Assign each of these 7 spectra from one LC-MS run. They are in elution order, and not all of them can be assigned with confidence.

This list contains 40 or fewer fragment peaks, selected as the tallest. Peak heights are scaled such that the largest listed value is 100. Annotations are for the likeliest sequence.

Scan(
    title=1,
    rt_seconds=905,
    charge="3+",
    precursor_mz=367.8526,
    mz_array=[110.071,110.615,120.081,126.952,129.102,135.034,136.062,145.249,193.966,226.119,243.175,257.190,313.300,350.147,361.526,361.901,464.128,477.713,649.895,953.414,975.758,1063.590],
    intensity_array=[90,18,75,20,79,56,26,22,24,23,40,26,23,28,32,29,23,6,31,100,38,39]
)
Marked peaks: none made
Proposed sequence: no reliable match

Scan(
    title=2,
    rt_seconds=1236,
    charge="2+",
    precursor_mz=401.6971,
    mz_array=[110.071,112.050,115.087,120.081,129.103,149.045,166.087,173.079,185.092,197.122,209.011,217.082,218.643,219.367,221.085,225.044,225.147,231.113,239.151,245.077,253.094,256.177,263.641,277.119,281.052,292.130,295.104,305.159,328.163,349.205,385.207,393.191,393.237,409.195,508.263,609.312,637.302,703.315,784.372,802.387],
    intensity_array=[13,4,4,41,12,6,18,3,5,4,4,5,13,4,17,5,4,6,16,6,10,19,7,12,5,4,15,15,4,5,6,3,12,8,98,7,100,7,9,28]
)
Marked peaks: none made
Proposed sequence: unassigned

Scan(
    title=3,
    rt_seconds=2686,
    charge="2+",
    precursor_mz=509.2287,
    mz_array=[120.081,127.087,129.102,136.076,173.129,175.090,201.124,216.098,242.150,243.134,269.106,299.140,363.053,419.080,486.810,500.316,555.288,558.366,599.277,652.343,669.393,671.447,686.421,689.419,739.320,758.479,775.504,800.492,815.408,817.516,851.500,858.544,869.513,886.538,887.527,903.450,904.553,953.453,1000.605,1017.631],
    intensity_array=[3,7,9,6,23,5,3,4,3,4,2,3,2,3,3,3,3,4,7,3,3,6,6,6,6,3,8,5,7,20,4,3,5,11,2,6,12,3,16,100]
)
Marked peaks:
mz,ion
269.11,b2 +MH
739.32,b7
Proposed sequence: MHVNAGEM[Oxidation]L (prob. 90%)
Precursor error: +0.9 ppm
Probably co-isolated: SLKKTISQI (2+), giving b2 201.12, b6 671.45, y6 689.42, b7 758.48, y7 817.52, b8 886.54

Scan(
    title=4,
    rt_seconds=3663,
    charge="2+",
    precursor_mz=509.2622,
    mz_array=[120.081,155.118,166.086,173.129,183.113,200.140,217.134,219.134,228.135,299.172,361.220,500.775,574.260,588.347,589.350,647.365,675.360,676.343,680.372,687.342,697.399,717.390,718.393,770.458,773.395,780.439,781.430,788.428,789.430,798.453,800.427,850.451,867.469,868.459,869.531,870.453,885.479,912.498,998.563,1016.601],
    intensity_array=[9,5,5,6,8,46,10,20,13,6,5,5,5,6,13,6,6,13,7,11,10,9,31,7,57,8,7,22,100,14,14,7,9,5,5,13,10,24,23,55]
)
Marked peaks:
mz,ion
166.09,y1 +F
676.34,y6
773.40,y7 +P
870.45,y8 +P
217.13,a2
120.08,imm F
Proposed sequence: FPPPAGREF (prob. 90%)
Precursor error: +1.8 ppm
Probably co-isolated: NLAENISRV (2+), giving b2 228.14, b3 299.17, y3 361.22, y5 588.35, y6 717.39, y7 788.43

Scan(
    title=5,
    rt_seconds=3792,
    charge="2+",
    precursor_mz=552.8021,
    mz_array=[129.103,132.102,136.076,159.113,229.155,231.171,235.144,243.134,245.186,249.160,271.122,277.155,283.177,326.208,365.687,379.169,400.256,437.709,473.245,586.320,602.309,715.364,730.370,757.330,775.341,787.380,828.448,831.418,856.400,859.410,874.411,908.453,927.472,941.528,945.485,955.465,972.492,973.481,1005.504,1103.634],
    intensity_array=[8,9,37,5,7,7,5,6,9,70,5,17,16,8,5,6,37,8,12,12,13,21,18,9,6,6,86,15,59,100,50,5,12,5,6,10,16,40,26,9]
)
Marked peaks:
mz,ion
400.26,y4
586.32,y6 +GE
715.36,y7 +E
828.45,y8 +L
941.53,y9 +I
277.16,b2 +YI
859.41,b8
229.16,y2-NH3
249.16,a2
243.13,int LE
283.18,int PGK
136.08,imm Y
Proposed sequence: YILEGEPGKV (prob. 98%)
Precursor error: +3.0 ppm

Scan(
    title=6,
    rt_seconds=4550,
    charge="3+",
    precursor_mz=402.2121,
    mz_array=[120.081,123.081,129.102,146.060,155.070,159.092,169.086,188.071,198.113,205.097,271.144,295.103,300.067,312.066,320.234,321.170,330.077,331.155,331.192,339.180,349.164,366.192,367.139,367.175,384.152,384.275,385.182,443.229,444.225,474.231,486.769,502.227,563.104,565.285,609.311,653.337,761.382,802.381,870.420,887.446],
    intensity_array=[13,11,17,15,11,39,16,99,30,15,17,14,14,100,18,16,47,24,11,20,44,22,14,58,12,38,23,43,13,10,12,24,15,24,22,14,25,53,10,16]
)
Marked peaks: none made
Proposed sequence: no reliable match

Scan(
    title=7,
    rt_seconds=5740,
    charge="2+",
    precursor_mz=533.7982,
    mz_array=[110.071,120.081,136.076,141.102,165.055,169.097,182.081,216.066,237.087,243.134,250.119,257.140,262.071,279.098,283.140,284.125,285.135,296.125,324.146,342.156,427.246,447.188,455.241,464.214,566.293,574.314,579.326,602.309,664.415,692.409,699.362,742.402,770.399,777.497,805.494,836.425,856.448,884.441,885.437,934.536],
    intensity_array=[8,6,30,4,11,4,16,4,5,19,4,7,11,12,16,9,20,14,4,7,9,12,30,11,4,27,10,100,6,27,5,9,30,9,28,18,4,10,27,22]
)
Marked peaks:
mz,ion
566.29,b5
836.43,b8 +VGN
110.07,imm H
Proposed sequence: SLHDIVGNLV (prob. 50%)
Probably co-isolated: HFGLFPANY (2+), giving y1 182.08, b2 285.14, y2 296.13, b3 342.16, b4 455.24, y4 464.21, b5 602.31, b6 699.36, b7 770.40, b8 884.44

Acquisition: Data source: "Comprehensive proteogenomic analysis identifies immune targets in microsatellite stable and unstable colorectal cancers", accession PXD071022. The sample analysed here came from Homo sapiens. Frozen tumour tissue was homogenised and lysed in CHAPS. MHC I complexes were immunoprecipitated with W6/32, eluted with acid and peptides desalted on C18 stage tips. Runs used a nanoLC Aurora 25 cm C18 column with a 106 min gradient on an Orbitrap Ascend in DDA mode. Sample details: material: primary tumor tissue (colon); clinical group: colorectal adenocarcinoma; extract: HLA class I peptides (W6/32 immunoprecipitation). Protease treatment was omitted before the peptides were measured. Run on Orbitrap Ascend.